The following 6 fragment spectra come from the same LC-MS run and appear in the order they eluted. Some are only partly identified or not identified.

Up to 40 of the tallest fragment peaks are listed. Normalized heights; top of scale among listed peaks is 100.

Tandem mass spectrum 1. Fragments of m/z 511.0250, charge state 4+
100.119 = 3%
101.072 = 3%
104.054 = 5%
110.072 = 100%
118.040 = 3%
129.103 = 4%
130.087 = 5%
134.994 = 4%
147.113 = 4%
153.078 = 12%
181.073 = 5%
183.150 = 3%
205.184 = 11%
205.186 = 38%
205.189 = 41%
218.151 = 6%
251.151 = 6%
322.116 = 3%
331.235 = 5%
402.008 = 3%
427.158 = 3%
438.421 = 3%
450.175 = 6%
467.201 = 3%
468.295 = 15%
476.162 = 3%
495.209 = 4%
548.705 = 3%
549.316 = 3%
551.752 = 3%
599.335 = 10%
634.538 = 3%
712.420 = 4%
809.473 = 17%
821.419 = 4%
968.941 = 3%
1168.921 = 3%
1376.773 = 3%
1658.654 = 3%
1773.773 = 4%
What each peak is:
147.113  y1
218.151  y2
331.235  y3
468.295  y4
599.335  y5
712.420  y6
809.473  y7
181.073  b1
467.201  b4
129.103  y1-H2O
130.087  y1-NH3
450.175  b4-NH3
495.209  b9-NH3^2
551.752  b10-NH3^2
153.078  a1
251.151  int HI
427.158  int SSDH
101.072  immonium Q
104.054  immonium M
110.072  immonium H
Top hit: (carb)-HSAQLSSDHIIPLMHLAK (high)
Calculated monoisotopic mass: 2040.0575 Da; Bond coverage: 9 of 17; From protein: Zinc finger protein 106 (ZNF106, Q9H2Y7); Protein positions: 936-953

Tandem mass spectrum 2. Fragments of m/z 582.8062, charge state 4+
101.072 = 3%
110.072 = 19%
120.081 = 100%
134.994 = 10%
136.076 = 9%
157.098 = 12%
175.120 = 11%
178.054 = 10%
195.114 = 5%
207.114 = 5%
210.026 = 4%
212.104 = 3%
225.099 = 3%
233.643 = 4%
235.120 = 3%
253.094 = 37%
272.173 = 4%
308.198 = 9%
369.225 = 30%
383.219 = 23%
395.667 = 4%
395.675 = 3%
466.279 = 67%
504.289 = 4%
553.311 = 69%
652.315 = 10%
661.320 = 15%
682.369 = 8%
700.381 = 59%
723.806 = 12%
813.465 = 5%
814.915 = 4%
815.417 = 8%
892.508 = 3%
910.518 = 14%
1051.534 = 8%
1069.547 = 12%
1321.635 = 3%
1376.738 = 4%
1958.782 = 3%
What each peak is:
175.120  y1
272.173  y2
369.225  y3
466.279  y4
233.643  y4^2
553.311  y5
700.381  y6
813.465  y7
910.518  y8
504.289  y9^2
253.094  b2
1321.635  b13
661.320  b13^2
814.915  b16^2
682.369  y6-H2O
892.508  y8-H2O
652.315  b13-H2O^2
225.099  a2
195.114  int PP
235.120  int HP
308.198  int PPL
110.072  immonium H
120.081  immonium F
Top hit: DHPGFGEGRLPGTPPLFSPPPR (fairly high)
Calculated monoisotopic mass: 2327.1811 Da; Bond coverage: 10 of 21; From protein: B-cell lymphoma/leukemia 11B (BCL11B, Q9C0K0); Protein positions: 301-322

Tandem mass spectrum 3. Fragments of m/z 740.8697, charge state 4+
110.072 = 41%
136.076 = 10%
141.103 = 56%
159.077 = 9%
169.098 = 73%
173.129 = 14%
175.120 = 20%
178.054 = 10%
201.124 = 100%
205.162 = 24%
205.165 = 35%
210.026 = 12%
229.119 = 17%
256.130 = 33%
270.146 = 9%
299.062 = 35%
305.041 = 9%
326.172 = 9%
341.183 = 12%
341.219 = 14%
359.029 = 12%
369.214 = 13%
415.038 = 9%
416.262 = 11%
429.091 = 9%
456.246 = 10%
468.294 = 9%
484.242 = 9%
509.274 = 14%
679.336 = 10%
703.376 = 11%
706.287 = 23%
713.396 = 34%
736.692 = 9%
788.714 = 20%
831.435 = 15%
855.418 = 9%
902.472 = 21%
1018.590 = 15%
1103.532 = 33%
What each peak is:
175.120  y1
416.262  y3
703.376  y6
831.435  y7
902.472  y8
1103.532  y20^2
788.714  y22^3
855.418  y24^3
229.119  b2
326.172  b3
484.242  b5
201.124  a2
456.246  a5
256.130  int PAS
369.214  int LPAS
110.072  immonium H
Top hit: DLPASLSAPMSAAHQLQ(deam)AMHAQSAELQR (low) or DLPASLSAPMSAAHQ(deam)LQAMHAQSAELQR (low)
From protein: Atrophin-1 (ATN1, P54259); Protein positions: 1125-1152

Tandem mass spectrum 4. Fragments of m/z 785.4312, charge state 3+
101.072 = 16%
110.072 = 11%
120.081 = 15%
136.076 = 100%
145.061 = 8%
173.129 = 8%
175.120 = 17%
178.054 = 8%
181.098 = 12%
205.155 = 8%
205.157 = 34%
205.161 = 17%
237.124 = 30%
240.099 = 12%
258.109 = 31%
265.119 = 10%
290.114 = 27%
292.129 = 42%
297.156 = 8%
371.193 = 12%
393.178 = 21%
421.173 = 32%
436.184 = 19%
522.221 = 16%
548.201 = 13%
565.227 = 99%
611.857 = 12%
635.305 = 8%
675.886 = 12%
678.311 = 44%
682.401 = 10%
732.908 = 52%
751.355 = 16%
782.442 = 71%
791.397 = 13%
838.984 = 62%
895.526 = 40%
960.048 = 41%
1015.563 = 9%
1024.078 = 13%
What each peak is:
175.120  y1
611.857  y11^2
675.886  y12^2
732.908  y13^2
782.442  y14^2
838.984  y15^2
895.526  y16^2
960.048  y17^2
1024.078  y18^2
145.061  b1
436.184  b3
565.227  b4
678.311  b5
791.397  b6
682.401  y6-NH3
1015.563  y18-NH3^2
290.114  b2-H2O
548.201  b4-NH3
240.099  int QE-H2O
258.109  int QE
292.129  int YQ
297.156  int AQP
371.193  int QEL
421.173  int YQE
101.072  immonium Q
136.076  immonium Y
Top hit: (carb)-TYQELLVNQNPIAQPLASRR (high)
Calculated monoisotopic mass: 2353.2502 Da; Bond coverage: 10 of 19; From protein: H/ACA ribonucleoprotein complex subunit 2 (NHP2, Q9NX24); Protein positions: 23-42

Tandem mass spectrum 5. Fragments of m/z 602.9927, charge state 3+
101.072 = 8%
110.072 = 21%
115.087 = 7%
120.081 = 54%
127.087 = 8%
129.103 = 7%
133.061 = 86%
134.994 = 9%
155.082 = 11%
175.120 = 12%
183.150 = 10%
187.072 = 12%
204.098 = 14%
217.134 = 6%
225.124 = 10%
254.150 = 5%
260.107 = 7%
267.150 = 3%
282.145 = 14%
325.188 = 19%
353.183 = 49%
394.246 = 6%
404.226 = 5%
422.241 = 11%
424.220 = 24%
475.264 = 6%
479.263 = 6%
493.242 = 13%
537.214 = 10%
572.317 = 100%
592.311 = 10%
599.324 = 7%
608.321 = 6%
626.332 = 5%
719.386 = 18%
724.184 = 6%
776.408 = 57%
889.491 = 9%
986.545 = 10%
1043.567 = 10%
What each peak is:
175.120  y1
404.226  y3
475.264  y4
572.317  y5
719.386  y6
776.408  y7
889.491  y8
986.545  y9
1043.567  y10
599.324  y12^2
225.124  b2
282.145  b3
353.183  b4
424.220  b5
493.242  b6-H2O
592.311  b7-H2O
254.150  a3
325.188  a4
127.087  int GP-CO
155.082  int GP
422.241  int PGPLG
101.072  immonium Q
120.081  immonium F
Top hit: (pyro)-QLGAASVGPGPLGFPATQR (high)
Calculated monoisotopic mass: 1805.9424 Da; Bond coverage: 14 of 18; From protein: Uncharacterized protein C14orf93 (C14orf93, Q9H972); Protein positions: 161-179

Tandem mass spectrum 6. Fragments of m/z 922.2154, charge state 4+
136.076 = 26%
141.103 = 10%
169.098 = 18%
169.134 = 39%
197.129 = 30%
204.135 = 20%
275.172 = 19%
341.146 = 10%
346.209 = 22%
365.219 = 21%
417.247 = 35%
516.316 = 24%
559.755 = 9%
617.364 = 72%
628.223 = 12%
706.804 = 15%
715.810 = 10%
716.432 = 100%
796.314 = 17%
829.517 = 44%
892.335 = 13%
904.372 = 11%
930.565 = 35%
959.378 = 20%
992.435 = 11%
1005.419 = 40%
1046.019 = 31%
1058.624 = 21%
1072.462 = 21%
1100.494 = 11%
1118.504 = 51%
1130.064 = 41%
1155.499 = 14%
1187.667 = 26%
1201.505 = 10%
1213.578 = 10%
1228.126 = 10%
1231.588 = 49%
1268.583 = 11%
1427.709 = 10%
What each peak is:
204.135  y2
275.172  y3
346.209  y4
417.247  y5
516.316  y6
617.364  y7
716.432  y8
829.517  y9
930.565  y10
1058.624  y11
1187.667  y12
1046.019  y21^2
1130.064  y23^2
1228.126  y25^2
892.335  b8
1005.419  b9
1118.504  b10
1231.588  b11
1427.709  b13
1100.494  b10-H2O
1213.578  b11-H2O
141.103  int PA-CO
169.098  int PA
169.134  int PV-CO
197.129  int PV
365.219  int PVPA
136.076  immonium Y
Top hit: AEDGFEDQILIPVPAPAGGDDDYIEQTLVTVAAAGK (fairly high)
Calculated monoisotopic mass: 3684.8047 Da; Bond coverage: 17 of 35; From protein: Transcriptional repressor protein YY1 (YY1, P25490); Protein positions: 123-158

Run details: Sampled organism(s): Homo sapiens. Conditions of this sample: strain: U2OS; material: cells; method: Q Exactive HF; fraction: F3. The sample was digested using trypsin. Tandem mass spectra were obtained by HCD.